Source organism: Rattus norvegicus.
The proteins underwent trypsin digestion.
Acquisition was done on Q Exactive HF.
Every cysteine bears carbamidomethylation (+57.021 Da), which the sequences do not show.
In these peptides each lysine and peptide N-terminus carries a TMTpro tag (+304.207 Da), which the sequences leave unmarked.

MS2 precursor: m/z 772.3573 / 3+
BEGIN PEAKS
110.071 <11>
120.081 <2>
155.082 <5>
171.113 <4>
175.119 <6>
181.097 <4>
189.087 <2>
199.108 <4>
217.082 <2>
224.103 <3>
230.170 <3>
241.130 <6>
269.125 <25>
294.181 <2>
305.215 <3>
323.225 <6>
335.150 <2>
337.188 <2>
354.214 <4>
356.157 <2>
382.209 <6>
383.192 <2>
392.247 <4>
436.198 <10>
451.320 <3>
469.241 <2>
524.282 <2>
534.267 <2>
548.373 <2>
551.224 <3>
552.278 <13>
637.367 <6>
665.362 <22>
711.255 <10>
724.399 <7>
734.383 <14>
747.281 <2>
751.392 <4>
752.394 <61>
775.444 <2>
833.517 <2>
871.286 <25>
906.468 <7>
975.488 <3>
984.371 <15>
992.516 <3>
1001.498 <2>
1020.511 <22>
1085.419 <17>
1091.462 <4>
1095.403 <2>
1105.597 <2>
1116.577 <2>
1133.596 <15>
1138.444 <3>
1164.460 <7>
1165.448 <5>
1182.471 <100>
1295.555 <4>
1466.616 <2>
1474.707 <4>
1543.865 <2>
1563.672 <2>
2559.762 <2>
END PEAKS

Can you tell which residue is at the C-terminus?
Arginine, symbol R.

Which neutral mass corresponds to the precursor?
(m/z − 1.00728) × 3 = 2314.050 Da.

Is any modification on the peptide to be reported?
None to report.

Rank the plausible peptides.
#1 SCLSPGNLPTLCCDTCR: very high

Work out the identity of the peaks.
155.082 = internal-PG, 171.113 = internal-PT-CO, 175.119 = y1, 181.097 = internal-PT-H2O, 189.087 = internal-DT-CO, 199.108 = internal-PT, 217.082 = internal-DT, 269.125 = internal-PGN, 305.215 = intact tag, 335.150 = y2, 356.157 = internal-SPGN, 382.209 = internal-PGNL, 392.247 = b1, 436.198 = y3, 524.282 = a2, 534.267 = b2-H2O, 551.224 = y4, 552.278 = b2, 637.367 = a3, 665.362 = b3, 711.255 = y5, 724.399 = a4, 734.383 = b4-H2O, 747.281 = internal-PTLCCD, 752.394 = b4, 871.286 = y6, 906.468 = b6, 984.371 = y7, 992.516 = a7, 1020.511 = b7, 1085.419 = y8, 1105.597 = a8, 1116.577 = b8-NH3, 1133.596 = b8, 1164.460 = y9-H2O, 1165.448 = y9-NH3, 1182.471 = y9, 1295.555 = y10, 1466.616 = y12, 1563.672 = y13

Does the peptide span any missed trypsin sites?
No site was missed.